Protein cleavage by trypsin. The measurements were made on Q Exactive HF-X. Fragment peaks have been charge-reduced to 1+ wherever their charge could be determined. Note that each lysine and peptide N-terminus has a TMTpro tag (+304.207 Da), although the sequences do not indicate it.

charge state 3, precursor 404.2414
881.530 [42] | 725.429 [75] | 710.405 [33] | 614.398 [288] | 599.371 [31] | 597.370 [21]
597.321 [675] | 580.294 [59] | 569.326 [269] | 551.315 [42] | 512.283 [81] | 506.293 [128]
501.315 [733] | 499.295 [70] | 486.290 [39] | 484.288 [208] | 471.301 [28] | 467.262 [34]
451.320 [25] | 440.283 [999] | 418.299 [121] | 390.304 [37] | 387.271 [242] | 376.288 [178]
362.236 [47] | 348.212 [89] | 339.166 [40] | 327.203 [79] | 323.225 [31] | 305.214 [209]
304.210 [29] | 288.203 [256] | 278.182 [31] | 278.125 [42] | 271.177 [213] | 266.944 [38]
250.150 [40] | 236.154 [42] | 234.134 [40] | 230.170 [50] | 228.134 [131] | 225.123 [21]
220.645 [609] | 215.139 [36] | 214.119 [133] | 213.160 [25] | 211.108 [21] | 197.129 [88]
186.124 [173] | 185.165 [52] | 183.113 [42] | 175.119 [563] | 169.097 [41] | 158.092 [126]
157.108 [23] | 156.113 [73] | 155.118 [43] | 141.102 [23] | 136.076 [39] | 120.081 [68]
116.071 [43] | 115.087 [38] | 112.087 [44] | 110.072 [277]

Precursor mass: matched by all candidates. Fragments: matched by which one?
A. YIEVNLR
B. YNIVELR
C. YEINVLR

YEINVLR, option C. b and y ions matched to peaks: 4 for A, 2 for B and 7 for C.

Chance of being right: 98%
Assignments:
ion	m/z
immonium R-NH3	112.087
immonium Y	136.076
y1-H2O	157.108
y1-NH3	158.092
y1	175.119
int. VL-CO	185.165
int. NV-CO	186.124
int. VL	213.160
int. NV	214.119
int. IN	228.134
y2-NH3	271.177
y2	288.203
tag ion	305.214
int. INV	327.203
y3	387.271
a1	440.283
y4-NH3	484.288
y4	501.315
a2	569.326
b2	597.321
y5-NH3	597.370
y5	614.398
b3	710.405
y6-H2O	725.429